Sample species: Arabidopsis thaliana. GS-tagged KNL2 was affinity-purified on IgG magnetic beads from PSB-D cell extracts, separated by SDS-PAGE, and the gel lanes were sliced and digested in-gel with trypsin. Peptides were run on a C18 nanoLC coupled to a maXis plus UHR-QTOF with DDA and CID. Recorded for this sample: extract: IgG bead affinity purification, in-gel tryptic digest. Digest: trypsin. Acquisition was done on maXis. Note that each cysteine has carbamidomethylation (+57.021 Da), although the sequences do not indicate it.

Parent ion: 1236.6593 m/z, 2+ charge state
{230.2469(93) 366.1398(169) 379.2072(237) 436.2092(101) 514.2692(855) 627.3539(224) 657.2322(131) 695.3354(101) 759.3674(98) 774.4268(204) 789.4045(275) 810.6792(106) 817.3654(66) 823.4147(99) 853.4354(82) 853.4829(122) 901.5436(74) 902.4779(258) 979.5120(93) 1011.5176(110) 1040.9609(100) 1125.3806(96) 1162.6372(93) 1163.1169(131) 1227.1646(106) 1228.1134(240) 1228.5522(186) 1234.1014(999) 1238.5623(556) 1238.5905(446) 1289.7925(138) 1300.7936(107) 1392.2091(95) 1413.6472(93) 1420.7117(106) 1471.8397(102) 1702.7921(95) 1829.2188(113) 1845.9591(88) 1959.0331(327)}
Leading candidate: LLSAEFQPSLEELIQFLPQNR
Match confidence: 0.90
Other candidates: none close
Formula: C113H178N28O34
Calculated mass: 2471.3060 Da
Matched intensity: 29%
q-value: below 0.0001
Species: Arabidopsis thaliana
Observed mass: 2471.304 Da
Assignments:
514.2692: y4
627.3539: y5
774.4268: y6
789.4045: b7
902.4779: y7
1845.9591: b16
1959.0331: b17